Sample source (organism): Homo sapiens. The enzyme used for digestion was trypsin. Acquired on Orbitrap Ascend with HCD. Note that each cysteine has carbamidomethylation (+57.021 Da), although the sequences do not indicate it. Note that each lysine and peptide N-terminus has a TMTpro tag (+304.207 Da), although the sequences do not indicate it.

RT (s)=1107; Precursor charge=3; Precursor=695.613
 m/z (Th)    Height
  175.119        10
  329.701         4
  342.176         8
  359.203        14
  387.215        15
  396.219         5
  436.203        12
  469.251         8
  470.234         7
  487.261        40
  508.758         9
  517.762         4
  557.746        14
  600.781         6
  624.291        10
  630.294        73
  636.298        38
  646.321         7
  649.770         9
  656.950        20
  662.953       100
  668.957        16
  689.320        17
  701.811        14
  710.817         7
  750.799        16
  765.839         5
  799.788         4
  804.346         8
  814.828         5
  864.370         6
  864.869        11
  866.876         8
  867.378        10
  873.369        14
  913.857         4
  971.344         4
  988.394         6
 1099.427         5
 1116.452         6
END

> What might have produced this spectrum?
QRS(+79.97)DQDS(+79.97)DSDQPSR
Probability: 99%

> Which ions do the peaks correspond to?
{"662.953": "prec-H3PO4+++", "487.261": "y4", "689.320": "y6", "750.799": "b10-H3PO4++", "387.215": "b4-H3PO4++", "359.203": "y3", "873.369": "y8-H3PO4", "557.746": "b6++", "436.203": "b4++", "175.119": "y1", "649.770": "b8-H3PO4++", "508.758": "b6-H3PO4++", "469.251": "y4-H2O", "342.176": "y3-NH3", "804.346": "y7", "470.234": "y4-NH3", "988.394": "y9-H3PO4", "1116.452": "y10-H3PO4", "814.828": "b11-H3PO4++", "329.701": "b3-H3PO4++", "799.788": "b10++", "971.344": "y8"}

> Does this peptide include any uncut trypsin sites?
It contains 1, located after R2.

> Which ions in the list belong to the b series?
b4, b6 and b10.